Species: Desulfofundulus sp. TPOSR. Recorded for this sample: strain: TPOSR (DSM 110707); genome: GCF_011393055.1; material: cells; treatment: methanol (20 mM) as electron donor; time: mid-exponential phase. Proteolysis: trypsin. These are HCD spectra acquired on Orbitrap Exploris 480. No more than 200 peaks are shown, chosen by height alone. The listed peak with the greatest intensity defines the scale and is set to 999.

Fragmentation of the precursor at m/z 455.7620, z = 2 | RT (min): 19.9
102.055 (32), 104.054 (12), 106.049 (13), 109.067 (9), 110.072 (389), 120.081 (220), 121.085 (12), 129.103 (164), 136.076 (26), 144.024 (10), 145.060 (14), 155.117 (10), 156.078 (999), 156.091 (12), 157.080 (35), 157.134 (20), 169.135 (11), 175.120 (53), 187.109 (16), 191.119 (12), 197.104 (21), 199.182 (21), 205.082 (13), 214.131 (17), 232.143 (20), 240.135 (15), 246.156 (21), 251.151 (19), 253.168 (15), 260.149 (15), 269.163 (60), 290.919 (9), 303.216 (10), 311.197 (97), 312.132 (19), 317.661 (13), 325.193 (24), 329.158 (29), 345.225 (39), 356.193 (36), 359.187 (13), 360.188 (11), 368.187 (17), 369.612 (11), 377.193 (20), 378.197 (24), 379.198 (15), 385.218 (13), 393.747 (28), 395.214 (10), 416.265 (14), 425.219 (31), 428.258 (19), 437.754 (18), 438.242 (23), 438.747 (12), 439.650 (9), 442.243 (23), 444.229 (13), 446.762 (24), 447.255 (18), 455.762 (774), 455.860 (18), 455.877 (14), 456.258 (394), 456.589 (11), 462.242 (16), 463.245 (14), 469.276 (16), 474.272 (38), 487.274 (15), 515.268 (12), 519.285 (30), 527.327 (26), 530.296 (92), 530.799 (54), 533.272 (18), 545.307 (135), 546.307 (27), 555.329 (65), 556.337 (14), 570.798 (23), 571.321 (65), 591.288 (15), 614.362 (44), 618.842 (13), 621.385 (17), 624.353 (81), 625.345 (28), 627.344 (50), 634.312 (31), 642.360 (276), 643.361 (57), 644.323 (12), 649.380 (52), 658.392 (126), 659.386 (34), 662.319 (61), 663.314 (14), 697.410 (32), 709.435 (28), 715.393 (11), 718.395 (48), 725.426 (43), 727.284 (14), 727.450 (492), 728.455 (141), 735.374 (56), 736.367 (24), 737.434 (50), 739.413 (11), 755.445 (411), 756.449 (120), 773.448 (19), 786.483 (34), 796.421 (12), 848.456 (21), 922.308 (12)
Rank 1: GRDLLSLH - almost certain
Formula: C39H67N13O12
Theoretical neutral mass: 909.5032 Da
Neutral mass: 909.509 Da
Cleavage: one end was not made by the enzyme
Residues the ladder does not order: G1-R2
Peak annotations: 110.072 is imm. H, 156.078 is y1, 157.080 is y1 iso1, 197.104 is b2-17, 214.131 is b2, 251.151 is y2-18, 269.163 is y2, 312.132 is b3-17, 329.158 is b3, 356.193 is y3, 385.218 is internal RDL, 425.219 is b4-17, 442.243 is b4, 455.762 is precursor^2+, 469.276 is y4, 555.329 is b5, 556.337 is b5 iso1, 614.362 is a6, 624.353 is b6-18, 642.360 is b6, 643.361 is b6 iso1, 727.450 is a7, 728.455 is a7 iso1, 737.434 is b7-18, 755.445 is b7, 756.449 is b7 iso1